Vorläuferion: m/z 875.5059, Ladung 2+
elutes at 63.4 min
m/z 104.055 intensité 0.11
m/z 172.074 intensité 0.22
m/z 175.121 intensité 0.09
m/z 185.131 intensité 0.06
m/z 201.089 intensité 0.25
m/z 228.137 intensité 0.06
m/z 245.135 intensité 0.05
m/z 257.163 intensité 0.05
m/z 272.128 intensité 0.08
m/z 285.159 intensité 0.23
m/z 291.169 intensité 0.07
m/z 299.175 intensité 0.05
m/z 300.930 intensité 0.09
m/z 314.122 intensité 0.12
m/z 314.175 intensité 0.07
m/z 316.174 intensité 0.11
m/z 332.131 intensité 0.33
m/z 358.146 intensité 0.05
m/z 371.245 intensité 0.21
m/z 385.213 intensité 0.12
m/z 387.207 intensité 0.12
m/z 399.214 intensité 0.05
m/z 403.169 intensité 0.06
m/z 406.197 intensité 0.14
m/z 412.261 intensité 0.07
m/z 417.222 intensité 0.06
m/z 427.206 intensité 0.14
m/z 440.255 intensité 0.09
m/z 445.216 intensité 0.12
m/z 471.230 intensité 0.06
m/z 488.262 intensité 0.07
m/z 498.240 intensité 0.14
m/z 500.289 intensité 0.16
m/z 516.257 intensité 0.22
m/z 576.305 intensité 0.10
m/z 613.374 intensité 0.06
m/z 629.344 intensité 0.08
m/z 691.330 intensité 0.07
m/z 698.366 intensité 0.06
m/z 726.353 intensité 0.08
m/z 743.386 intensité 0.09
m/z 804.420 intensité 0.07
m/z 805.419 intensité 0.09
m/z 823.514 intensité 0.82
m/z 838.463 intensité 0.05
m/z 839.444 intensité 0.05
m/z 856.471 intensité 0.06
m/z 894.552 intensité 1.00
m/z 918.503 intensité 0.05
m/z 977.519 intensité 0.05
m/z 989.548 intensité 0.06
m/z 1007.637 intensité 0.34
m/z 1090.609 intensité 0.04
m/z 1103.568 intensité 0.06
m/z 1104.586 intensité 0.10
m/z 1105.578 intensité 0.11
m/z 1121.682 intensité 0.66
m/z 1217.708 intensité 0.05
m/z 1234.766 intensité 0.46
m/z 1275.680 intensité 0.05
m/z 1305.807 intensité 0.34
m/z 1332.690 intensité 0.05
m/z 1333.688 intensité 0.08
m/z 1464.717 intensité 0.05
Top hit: EAMLALNIAPIIEPVR
Conf.: 0.90
Mass error: +6.5 ppm
Explained intensity: 72%
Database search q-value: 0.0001
Protein: Peptidase T (pepT, A0ABP2B5R6)
Protein positions: 344-359
Protein's organism: Leuconostoc gasicomitatum
Order taken from the database: E1-A2, P10-I11, P14-V15
Fragment matches:
mz,ion
175.121,y1
371.245,y3
500.289,y4
613.374,y5
823.514,y7
894.552,y8
1007.637,y9
1121.682,y10
1234.766,y11
1305.807,y12
201.089,b2
332.131,b3
445.216,b4
516.257,b5
629.344,b6
743.386,b7
856.471,b8
257.163,y2-NH3
314.122,b3-H2O
427.206,b4-H2O
498.240,b5-H2O
726.353,b7-NH3
838.463,b8-H2O
839.444,b8-NH3
417.222,a4
488.262,a5
185.131,int(LA)
228.137,int(LN)
245.135,int(ML)
299.175,int(ALN)
316.174,int(AML)
412.261,int(LALN)
104.055,imm(M)

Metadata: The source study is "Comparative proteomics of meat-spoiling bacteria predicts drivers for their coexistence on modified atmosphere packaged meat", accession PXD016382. Experimental condition: material: bacterial cells; medium: meat simulation medium; time: exponential growth phase. The digest was prepared with trypsin. Fragmentation: HCD; instrument: Q Exactive HF-X.